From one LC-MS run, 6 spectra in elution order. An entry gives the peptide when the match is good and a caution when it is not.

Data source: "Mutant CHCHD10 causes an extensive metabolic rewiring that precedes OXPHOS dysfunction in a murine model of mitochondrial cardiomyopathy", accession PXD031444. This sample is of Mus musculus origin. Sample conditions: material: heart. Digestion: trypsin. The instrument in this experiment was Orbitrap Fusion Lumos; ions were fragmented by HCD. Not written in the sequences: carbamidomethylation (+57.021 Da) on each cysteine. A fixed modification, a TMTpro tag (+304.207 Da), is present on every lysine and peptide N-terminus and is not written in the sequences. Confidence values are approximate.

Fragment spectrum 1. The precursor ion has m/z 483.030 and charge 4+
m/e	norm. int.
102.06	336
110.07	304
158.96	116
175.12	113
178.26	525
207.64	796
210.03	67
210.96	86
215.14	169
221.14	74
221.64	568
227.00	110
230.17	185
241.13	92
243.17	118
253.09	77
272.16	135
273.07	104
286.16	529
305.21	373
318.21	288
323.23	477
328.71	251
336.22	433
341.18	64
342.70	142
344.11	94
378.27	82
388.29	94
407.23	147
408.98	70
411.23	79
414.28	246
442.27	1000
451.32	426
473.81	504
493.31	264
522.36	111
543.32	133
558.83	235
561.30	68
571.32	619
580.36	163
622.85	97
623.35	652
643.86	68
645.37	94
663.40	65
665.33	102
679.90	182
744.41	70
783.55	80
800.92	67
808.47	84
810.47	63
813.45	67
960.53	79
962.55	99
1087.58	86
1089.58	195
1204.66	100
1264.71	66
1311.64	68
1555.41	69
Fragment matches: -
Assignment: unidentified

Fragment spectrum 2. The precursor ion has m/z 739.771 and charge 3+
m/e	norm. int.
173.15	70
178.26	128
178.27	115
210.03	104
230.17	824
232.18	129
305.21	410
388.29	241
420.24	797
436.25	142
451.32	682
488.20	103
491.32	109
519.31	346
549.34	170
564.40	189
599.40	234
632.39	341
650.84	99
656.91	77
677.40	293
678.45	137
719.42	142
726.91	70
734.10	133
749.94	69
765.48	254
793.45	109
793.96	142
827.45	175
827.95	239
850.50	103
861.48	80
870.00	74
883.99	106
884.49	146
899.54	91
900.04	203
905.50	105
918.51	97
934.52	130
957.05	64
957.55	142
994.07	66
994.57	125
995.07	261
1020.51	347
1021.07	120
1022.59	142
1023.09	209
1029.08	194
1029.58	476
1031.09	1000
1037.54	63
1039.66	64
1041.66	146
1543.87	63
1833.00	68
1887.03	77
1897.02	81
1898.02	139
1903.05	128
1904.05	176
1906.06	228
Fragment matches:
305.21,tag ion
420.24,b1
451.32,y1
491.32,a2
519.31,b2
564.40,y2
632.39,b3
734.10,precursor-NH3+++
793.45,y10++
793.96,y10++ iso1
827.45,b11++
827.95,b11++ iso1
883.99,b12++
884.49,b12++ iso1
899.54,y12++
918.51,b5-NH3
Assignment: DVLM(ox)RMLEVFVLK
Conf.: very low
Runners-up: DVLMRM(ox)LEVFVLK [very low]
The peaks do not settle the modification site.

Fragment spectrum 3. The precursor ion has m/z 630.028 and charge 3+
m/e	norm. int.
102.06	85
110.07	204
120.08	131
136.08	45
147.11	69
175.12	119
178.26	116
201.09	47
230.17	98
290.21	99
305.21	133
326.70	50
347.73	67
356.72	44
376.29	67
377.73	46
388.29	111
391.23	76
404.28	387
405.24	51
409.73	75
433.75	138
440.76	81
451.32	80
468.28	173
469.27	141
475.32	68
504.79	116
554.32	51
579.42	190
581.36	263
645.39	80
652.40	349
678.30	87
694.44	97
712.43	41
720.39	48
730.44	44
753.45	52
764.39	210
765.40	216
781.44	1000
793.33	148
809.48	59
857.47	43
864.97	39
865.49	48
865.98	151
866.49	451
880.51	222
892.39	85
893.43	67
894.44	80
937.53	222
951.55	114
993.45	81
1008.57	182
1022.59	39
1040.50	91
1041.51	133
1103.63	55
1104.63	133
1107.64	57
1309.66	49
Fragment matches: -
Assignment: no peptide assigned

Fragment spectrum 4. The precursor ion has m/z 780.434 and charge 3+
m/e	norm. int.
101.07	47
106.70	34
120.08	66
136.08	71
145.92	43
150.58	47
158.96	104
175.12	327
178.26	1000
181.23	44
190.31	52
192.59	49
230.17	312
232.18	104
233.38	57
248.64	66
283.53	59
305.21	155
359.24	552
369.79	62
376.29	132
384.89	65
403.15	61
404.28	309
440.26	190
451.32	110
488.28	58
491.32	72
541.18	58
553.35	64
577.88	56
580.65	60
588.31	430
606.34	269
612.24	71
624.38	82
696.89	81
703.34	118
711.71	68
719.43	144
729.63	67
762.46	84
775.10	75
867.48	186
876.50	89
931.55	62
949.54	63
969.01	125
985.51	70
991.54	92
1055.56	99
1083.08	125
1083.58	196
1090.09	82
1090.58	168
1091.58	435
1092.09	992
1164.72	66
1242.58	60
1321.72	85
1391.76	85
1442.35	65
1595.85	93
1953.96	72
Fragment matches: -
Assignment: unassigned

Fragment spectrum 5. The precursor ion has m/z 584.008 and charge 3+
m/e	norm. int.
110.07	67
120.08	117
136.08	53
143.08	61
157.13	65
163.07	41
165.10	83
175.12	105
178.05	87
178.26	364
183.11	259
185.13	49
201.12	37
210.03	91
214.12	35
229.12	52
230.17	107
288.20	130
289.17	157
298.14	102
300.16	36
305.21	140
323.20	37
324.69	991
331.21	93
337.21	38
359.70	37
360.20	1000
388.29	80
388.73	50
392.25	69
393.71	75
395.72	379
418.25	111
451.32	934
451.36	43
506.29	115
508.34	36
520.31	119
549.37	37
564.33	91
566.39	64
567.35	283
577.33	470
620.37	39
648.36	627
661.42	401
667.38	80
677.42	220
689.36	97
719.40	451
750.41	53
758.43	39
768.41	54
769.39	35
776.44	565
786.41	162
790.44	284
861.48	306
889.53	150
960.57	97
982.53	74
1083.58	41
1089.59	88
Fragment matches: -
Assignment: not identified

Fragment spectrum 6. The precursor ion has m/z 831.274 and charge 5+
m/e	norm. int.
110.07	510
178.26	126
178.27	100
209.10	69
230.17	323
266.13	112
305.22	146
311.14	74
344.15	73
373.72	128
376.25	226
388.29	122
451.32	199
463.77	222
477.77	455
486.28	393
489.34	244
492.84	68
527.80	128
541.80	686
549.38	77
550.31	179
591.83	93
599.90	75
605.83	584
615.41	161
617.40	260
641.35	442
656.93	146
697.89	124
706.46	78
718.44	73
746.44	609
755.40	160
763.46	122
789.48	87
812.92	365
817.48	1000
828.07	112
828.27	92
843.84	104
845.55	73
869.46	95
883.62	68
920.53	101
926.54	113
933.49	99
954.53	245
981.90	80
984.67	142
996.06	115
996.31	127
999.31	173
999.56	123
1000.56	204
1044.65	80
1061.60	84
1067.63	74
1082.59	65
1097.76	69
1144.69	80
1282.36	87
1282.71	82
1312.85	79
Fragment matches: -
Assignment: unassigned